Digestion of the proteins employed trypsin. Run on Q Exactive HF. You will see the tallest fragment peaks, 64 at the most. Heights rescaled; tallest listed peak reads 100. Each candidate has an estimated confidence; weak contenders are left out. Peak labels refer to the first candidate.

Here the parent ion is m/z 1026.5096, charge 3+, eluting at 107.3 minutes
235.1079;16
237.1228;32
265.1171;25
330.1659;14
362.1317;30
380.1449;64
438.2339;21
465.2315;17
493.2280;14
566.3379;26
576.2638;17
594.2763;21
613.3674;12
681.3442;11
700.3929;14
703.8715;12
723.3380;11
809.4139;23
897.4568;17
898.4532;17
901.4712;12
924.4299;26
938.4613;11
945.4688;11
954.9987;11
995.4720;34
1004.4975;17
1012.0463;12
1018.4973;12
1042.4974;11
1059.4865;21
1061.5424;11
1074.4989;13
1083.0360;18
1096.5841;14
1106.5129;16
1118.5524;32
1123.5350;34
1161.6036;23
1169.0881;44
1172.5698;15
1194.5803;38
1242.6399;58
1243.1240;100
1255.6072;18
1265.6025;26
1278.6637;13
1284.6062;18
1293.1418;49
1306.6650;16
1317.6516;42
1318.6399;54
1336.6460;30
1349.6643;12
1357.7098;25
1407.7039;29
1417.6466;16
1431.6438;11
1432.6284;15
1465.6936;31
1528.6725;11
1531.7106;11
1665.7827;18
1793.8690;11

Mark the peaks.
380.1449: b3; 1242.6399: y23++; 1318.6399: y13-H2O; 1293.1418: y24++; 1169.0881: y22++; 1194.5803: y11; 1123.5350: y10; 995.4720: y9; 237.1228: a2; 1118.5524: y21++; 1465.6936: y14; 1336.6460: y13; 362.1317: b3-H2O; 1265.6025: y12; 924.4299: y8; 566.3379: y5; 265.1171: b2; 809.4139: y7; 438.2339: y4; 594.2763: b5; 1284.6062: b11; 1665.7827: y16; 1083.0360: y20++; 898.4532: b16-NH3++; 897.4568: y17++; 465.2315: a4; 576.2638: b5-H2O; 1106.5129: y10-NH3; 235.1079: int(AY); 493.2280: b4; 330.1659: int(TDL); 1349.6643: y25++; 723.3380: b6-H2O; 938.4613: y26+++; 681.3442: y6; 1793.8690: y17; 945.4688: y18-NH3++

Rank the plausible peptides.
{"YTDLTFTAEEIKTVEAAAQADQDKGAYK": "strong, 90%"}